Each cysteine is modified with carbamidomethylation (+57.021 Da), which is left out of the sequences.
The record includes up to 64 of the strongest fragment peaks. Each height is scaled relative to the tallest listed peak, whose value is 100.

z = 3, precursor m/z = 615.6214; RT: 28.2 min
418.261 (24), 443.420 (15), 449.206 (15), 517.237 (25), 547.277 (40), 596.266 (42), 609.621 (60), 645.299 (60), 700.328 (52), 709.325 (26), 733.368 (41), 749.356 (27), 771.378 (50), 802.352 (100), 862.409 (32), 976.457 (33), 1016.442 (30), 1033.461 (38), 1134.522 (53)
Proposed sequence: QLGEEGPTGNEWEDRK - 99%
Modified residues: none
Formula: C77H117N23O30
Calculated mass: 1843.8337 Da
Intensity explained: 75%
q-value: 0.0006
Fragment ions:
517.237	y_8++
547.277	y_4+
596.266	b_6-H2O+
609.621	parent-H2O+++
700.328	y_12-H2O++
709.325	y_12++
733.368	y_5+
802.352	y_14++
862.409	y_6+
976.457	y_7+
1016.442	y_8-NH3+
1033.461	y_8+
1134.522	y_9+

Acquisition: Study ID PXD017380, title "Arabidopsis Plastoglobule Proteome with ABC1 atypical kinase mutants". Source species: Arabidopsis thaliana. The sample: strain: Col-0; time: 2.5 weeks growth; medium: soil, 16 hour photoperiod. The peptides result from digestion with trypsin. Measured on Q Exactive.